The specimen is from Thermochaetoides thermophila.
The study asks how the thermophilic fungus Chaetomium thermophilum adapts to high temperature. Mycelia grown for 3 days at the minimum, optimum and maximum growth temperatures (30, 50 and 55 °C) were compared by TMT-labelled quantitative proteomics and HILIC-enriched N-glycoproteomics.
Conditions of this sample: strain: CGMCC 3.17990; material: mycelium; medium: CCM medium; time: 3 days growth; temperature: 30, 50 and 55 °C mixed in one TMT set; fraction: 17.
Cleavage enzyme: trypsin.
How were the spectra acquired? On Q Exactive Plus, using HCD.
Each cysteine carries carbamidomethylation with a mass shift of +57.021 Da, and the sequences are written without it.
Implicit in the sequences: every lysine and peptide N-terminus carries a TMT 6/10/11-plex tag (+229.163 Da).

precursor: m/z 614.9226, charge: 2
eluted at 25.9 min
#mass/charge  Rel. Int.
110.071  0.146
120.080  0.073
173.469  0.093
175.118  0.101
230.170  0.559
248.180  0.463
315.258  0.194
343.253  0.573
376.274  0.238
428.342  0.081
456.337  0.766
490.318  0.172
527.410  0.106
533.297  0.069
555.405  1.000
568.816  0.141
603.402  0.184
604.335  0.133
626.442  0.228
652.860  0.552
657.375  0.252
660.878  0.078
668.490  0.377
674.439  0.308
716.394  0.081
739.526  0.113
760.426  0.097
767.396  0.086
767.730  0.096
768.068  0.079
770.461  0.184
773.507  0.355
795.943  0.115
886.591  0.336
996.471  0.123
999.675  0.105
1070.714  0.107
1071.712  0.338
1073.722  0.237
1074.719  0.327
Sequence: LIVALNK (confidence 0.75) / LIVAINK (confidence 0.20) / IIVAINK (confidence 0.05)
Mass alone cannot separate the I and L versions.
Observed mass: 1227.831 Da
Labelled peaks for the leading candidate: intact tag 230.170 | a1 315.258 | b1 343.253 | y1 376.274 | a2 428.342 | b2 456.337 | y2 490.318 | a3 527.410 | b3 555.405 | y3 603.402 | b4 626.442 | y4 674.439 | b5 739.526 | y5 773.507 | y6 886.591